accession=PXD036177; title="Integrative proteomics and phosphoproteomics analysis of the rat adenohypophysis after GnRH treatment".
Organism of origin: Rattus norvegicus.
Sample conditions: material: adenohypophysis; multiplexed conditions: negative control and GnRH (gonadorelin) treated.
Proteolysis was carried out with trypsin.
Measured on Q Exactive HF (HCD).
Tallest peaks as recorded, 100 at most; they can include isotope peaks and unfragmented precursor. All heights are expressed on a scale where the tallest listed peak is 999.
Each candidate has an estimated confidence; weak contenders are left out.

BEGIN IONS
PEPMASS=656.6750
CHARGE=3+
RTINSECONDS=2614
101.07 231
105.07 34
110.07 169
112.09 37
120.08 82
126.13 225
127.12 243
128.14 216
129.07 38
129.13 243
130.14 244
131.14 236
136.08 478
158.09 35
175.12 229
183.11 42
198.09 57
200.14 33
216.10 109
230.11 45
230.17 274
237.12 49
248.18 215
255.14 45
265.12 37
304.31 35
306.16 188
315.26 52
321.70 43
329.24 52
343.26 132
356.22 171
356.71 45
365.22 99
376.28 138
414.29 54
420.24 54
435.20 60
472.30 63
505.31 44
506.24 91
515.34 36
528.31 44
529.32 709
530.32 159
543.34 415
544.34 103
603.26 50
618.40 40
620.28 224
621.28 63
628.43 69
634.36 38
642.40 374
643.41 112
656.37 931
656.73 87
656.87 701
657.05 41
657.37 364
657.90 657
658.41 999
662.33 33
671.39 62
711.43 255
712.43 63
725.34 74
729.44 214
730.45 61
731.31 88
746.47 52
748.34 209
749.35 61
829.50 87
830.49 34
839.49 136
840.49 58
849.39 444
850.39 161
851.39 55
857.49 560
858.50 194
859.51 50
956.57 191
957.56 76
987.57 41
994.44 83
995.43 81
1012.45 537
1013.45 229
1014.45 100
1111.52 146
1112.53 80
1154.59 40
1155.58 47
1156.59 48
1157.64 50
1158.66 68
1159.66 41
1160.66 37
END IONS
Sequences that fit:
1. (tmt)-IADISQVYTQNAEMR [0.99]
Modifications: a TMT 6/10/11-plex tag on the N-terminus; Theoretical neutral mass: 1966.9985 Da; Error: +2.4 ppm; Protein match: Proteasome subunit alpha type-6 (Psma6, P60901)
Interpreted peaks:
y1 +R: 175.12
y2 +M: 306.16
y3 +E: 435.20
y4 +A: 506.24
y5 +N: 620.28
y6 +Q: 748.34
y7 +T: 849.39
y8 +Y: 1012.45
y9 +V: 1111.52
b1 +(tmt)-I: 343.26
b2 +A: 414.29
b3 +D: 529.32
b4 +I: 642.40
b5 +S: 729.44
b6 +Q: 857.49
b7 +V: 956.57
y1-NH3: 158.09
y5-NH3: 603.26
y6-NH3: 731.31
y8-H2O: 994.44
y8-NH3: 995.43
b5-H2O: 711.43
b6-H2O: 839.49
a1: 315.26
a6: 829.50
int(SQ-H2O): 198.09
int(SQ): 216.10
int(YT-CO): 237.12
int(YT): 265.12
imm(Q): 101.07
imm(R-NH3): 112.09
imm(Y): 136.08
cleaved tag: 230.17
reporter ion: 126.13
reporter ion: 127.12
reporter ion: 128.14
reporter ion: 129.13
reporter ion: 130.14
reporter ion: 131.14
b3+i: 530.32
y5+i: 621.28
b4+i: 643.41
b5-H2O+i: 712.43
y6+i: 749.35
b6-H2O+i: 840.49
y7+i: 850.39
b6+i: 858.50
y8+i: 1013.45
y8+2i: 1014.45
y9+i: 1112.53